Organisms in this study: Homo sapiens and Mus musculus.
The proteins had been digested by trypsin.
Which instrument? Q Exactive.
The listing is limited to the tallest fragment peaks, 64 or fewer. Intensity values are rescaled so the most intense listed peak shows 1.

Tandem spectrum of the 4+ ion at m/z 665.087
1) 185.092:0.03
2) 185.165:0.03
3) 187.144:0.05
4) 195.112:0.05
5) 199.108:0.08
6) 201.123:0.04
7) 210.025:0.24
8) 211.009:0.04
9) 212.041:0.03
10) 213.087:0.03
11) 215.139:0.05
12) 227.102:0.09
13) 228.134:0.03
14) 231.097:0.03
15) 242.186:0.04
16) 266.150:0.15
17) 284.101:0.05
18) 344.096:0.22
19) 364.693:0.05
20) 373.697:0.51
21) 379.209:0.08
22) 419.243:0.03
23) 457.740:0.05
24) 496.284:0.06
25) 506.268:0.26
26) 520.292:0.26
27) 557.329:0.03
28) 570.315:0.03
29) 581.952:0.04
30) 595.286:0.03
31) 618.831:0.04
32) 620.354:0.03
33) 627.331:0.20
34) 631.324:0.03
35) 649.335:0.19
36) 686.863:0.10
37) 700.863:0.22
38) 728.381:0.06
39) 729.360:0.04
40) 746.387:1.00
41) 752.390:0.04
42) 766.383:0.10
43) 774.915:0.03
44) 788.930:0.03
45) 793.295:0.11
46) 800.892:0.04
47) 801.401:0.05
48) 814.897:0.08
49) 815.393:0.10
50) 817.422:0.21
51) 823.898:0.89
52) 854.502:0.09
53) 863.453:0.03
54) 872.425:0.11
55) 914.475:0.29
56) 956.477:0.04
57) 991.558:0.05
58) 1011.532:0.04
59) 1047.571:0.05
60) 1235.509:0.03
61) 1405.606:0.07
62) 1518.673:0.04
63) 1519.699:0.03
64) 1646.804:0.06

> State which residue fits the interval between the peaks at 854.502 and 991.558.
Subtraction gives 137.056, which matches the residue mass of histidine (H) (137.059).

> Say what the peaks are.
y3 +LMR: 419.243
y4 +T: 520.292
y5 +E: 649.335
y6 +P: 746.387
y6++: 373.697
y7 +A: 817.422
y8 +P: 914.475
y8++: 457.740
y9 +P: 1011.532
y9++: 506.268
y13: 1519.699
b2 +KL: 242.186
b8: 854.502
b9 +H: 991.558
b9++: 496.284
b11++ +FD: 627.331
b12++ +F: 700.863
b13++ +M: 766.383
b14 +D: 1646.804
b14++: 823.898
b15++ +P: 872.425
b15+++: 581.952
b17++ +PA: 956.477
y5-H2O: 631.324
y6-H2O: 728.381
y6-NH3: 729.360
y6-H2O++: 364.693
b14-H2O++: 814.897
b14-NH3++: 815.393
DP-CO internal: 185.092
TL-CO internal: 187.144
PP internal: 195.112
PE-CO internal: 199.108
DP internal: 213.087
TL internal: 215.139
PE internal: 227.102
ET internal: 231.097
PPA internal: 266.150

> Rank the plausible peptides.
KLGIDDLVHFDFMDPPAPETLMR - 0.99

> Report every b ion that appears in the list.
b2, b8, b9, b11, b12, b13, b14, b15 and b17.